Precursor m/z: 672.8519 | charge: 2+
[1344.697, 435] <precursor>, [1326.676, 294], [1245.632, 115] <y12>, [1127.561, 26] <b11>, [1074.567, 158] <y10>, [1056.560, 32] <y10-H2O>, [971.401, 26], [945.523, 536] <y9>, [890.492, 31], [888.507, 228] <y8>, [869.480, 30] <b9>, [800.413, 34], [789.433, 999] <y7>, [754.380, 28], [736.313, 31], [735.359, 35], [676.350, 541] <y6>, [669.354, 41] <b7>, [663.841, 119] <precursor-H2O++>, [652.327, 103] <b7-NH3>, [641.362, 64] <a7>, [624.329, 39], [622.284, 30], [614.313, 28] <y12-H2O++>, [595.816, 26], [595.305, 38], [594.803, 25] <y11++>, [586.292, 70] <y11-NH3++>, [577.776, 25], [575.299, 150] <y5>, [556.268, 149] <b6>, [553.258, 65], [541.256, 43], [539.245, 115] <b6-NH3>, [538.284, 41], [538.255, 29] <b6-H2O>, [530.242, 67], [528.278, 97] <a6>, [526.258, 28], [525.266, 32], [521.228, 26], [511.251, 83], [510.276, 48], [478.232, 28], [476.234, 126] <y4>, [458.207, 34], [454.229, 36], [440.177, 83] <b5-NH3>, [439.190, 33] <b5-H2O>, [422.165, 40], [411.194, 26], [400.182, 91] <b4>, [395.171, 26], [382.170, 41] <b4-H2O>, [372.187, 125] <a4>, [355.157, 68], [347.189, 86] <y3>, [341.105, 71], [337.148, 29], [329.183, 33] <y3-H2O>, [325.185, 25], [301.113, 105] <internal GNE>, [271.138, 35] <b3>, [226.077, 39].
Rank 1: VGNEGVITVEEAK
ID confidence: confident
Other possibilities: none in contention
Modifications: none; Elemental formula: C57H97N15O22; Calculated mass: 1343.6933 Da; Matched intensity: 76%; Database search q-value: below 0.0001; Source protein: Chaperonin GroEL (groEL, B8H163); Organism: Caulobacter vibrioides; Observed mass: 1343.689 Da; Order taken from the database: A12-K13

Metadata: The specimen is from Caulobacter vibrioides NA1000. The digestion used trypsin. The mass spectrometer was timsTOF Pro.